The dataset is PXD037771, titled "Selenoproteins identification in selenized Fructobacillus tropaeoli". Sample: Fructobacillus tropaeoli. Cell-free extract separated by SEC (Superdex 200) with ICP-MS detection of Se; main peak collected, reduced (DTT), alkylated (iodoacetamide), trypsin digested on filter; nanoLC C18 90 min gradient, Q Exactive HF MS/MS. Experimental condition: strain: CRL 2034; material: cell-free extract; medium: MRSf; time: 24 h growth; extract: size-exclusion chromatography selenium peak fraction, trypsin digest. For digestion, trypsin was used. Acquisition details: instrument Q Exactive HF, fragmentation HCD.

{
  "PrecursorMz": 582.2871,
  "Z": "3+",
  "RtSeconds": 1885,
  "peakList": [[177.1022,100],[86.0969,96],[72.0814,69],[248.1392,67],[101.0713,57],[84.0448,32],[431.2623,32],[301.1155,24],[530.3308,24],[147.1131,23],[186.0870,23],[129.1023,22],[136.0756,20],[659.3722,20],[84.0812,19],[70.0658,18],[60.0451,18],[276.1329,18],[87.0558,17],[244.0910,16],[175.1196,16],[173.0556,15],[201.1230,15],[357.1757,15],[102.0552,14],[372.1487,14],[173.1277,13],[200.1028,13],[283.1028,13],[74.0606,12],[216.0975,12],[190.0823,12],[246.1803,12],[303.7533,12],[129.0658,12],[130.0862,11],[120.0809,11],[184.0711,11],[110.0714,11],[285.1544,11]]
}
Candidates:
#1 DGQAQLSGNSQEVGQVK	99%
PTMs: none | Calculated monoisotopic mass: 1743.8388 Da | Matched intensity: 59% | Cleavages seen: 8 of 16 | Source protein: Beta sliding clamp (dnaN, A0A3F3HG34)
Identified fragments: 86.0969: immonium L/I, 72.0814: immonium V, 101.0713: immonium Q, 84.0448: immonium E-H2O, 431.2623: y_4, 301.1155: b_3, 530.3308: y_5, 147.1131: y_1, 129.1023: y_1-H2O, 659.3722: y_6, 84.0812: immonium K-NH3, 60.0451: immonium S, 87.0558: immonium N, 173.0556: b_2, 357.1757: internal-QEV, 102.0552: immonium E, 372.1487: b_4, 283.1028: b_3-H2O, 74.0606: y_1++, 246.1803: y_2, 130.0862: y_1-NH3, 285.1544: internal-VGQ